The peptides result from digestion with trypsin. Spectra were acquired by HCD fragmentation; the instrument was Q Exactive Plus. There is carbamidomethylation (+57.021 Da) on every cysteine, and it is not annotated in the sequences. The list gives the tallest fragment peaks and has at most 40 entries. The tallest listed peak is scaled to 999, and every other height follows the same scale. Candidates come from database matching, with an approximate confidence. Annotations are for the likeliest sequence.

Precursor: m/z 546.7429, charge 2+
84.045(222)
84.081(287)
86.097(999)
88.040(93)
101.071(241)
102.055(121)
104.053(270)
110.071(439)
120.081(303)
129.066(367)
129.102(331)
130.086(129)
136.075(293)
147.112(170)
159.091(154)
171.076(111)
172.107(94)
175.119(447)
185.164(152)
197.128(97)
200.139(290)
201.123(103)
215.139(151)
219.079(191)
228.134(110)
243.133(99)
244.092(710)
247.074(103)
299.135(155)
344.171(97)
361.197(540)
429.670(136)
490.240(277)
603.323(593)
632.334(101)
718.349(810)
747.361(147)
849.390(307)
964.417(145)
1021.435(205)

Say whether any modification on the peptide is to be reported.
None to report.

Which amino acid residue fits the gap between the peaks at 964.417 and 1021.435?
The peaks are 57.018 apart, matching glycine (G) with residue mass 57.021.

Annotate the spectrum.
84.045 (imm. E-H2O); 86.097 (imm. L/I); 88.040 (imm. D); 101.071 (a2); 102.055 (imm. E); 104.053 (imm. M); 129.066 (b2); 159.091 (imm. W); 175.119 (y1); 215.139 (internal LE-CO); 219.079 (internal DM-CO); 243.133 (internal LE); 244.092 (b3); 247.074 (internal DM); 344.171 (y2-NH3); 361.197 (y2); 490.240 (y3); 603.323 (y4); 718.349 (y5); 849.390 (y6); 964.417 (y7); 1021.435 (y8)

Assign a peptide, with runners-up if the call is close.
AGDMDLEWR, 99%

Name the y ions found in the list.
y1, y2, y3, y4, y5, y6, y7 and y8.

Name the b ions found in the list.
b2 and b3.

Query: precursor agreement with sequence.
By calculation the m/z is 546.7426, which means an error of +0.6 ppm.

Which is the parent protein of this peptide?
Plexin-A1 (Plxna1, P70206), residues 1549 to 1557.